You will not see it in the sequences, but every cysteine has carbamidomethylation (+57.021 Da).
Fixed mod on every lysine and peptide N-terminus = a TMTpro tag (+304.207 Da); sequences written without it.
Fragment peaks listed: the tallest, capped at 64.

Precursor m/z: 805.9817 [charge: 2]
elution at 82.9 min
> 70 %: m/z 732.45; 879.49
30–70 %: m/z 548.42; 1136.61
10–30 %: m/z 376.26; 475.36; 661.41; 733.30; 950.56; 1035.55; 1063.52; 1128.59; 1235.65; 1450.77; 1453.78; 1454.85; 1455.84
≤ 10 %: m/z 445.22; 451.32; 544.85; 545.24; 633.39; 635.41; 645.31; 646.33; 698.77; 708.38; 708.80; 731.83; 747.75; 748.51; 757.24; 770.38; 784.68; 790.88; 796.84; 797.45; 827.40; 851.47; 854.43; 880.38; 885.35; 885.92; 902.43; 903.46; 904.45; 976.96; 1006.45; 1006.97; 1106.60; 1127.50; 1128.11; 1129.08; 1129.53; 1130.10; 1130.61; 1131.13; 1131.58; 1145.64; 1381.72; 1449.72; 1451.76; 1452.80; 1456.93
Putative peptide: AVWAFPSPK (prob. 0.99)
Theoretical neutral mass: 1609.9477 Da
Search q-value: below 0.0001
From protein: Uncharacterized protein (KY5_5092c, A0A291QE77)
Protein positions: 318-326
Taxon: Streptomyces formicae
Residues the ladder does not order: none
Peak labels:
mz,ion
376.26,b1
451.32,y1
475.36,b2
548.42,y2
633.39,a3
635.41,y3
661.41,b3
732.45,y4
733.30,y4+i
851.47,a5
879.49,y5
880.38,y5+i
950.56,y6
1035.55,a7
1063.52,b7
1136.61,y7
1235.65,y8

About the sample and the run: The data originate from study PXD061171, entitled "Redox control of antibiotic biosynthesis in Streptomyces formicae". The sample material stems from Streptomyces formicae. Cleaved with trypsin. Acquisition: CID on Orbitrap Eclipse. MS2 resolution: low (0.5 m/z tolerance).